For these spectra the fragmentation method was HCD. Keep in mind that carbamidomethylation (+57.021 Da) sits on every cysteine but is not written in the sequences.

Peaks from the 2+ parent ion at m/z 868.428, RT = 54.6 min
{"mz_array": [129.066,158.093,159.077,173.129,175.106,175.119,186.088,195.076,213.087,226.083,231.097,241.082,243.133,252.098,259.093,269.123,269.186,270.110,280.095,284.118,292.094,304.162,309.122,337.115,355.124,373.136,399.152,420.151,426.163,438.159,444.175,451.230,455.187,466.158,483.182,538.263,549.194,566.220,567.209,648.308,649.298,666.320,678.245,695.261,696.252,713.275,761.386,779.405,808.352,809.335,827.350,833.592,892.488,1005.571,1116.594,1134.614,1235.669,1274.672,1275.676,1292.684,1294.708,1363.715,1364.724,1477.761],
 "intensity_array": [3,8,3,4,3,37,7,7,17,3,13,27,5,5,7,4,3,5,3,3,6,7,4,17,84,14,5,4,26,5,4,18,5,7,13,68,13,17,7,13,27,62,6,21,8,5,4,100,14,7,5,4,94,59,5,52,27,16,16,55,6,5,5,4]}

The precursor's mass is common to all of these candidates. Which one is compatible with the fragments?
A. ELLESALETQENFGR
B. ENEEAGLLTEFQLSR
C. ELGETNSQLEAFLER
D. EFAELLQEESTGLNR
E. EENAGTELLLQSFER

Option: E; peptide: EENAGTELLLQSFER. b and y ions that find a matching peak: 2 for A, 4 for B, 3 for C, 1 for D and 16 for E.

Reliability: 0.99
What each peak is:
* 129.066 = internal-AG
* 158.093 = y1-NH3
* 159.077 = internal-GT
* 175.119 = y1
* 186.088 = internal-NA
* 231.097 = a2
* 241.082 = b2-H2O
* 243.133 = internal-EL
* 259.093 = b2
* 304.162 = y2
* 355.124 = b3-H2O
* 373.136 = b3
* 426.163 = b4-H2O
* 444.175 = b4
* 451.230 = y3
* 483.182 = b5-H2O
* 538.263 = y4
* 648.308 = y5-H2O
* 649.298 = y5-NH3
* 666.320 = y5
* 713.275 = b7-H2O
* 779.405 = y6
* 827.350 = b8-NH3
* 892.488 = y7
* 1005.571 = y8
* 1134.614 = y9
* 1235.669 = y10
* 1274.672 = y11-H2O
* 1275.676 = y11-H2O M+1
* 1292.684 = y11
* 1363.715 = y12
* 1364.724 = y12 M+1
* 1477.761 = y13